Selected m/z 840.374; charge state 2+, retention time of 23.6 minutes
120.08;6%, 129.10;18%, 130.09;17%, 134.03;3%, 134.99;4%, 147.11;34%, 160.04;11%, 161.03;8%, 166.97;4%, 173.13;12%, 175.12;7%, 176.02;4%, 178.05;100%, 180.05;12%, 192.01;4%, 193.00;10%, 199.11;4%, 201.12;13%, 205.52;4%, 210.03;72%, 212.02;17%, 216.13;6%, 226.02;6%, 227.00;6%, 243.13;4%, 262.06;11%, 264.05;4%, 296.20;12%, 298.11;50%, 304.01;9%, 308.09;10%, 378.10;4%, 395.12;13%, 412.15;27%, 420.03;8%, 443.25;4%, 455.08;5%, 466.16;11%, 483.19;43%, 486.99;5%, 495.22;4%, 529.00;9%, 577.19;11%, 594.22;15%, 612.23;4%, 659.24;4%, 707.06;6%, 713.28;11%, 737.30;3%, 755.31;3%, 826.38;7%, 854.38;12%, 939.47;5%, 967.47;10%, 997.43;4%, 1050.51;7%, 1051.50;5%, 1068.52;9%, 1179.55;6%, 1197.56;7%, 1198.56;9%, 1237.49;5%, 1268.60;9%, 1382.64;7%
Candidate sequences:
  LSLENC(+57.02)HLTEANC(+47.98)K: good, 90%
Chemical formula: C66H110N20O27S2; Calculated monoisotopic mass: 1678.7291 Da; Explained intensity: 49%; Protein's organism: Homo sapiens; Precursor neutral mass: 1678.733 Da
What each peak is: {"129.10": "y1-H2O", "130.09": "y1-NH3", "147.11": "y1", "173.13": "a2", "201.12": "b2", "243.13": "LE internal", "296.20": "b3-H2O", "298.11": "y2", "395.12": "y3-NH3", "412.15": "y3", "443.25": "b4", "466.16": "y4-NH3", "483.19": "y4", "594.22": "y5-H2O", "612.23": "y5", "713.28": "y6", "854.38": "b7", "939.47": "a8", "967.47": "b8", "1050.51": "b9-H2O", "1051.50": "b9-NH3", "1068.52": "b9", "1179.55": "b10-H2O", "1197.56": "b10", "1198.56": "b10 isotope", "1237.49": "y10", "1268.60": "b11", "1382.64": "b12"}

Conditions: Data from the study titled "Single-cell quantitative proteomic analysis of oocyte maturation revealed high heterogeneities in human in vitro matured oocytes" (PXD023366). The sample originates from Homo sapiens. Sample details: material: oocyte (single cell); time: metaphase II; treatment: in vitro maturation. The sample was digested using trypsin. Recorded with HCD fragmentation (instrument: Q Exactive HF).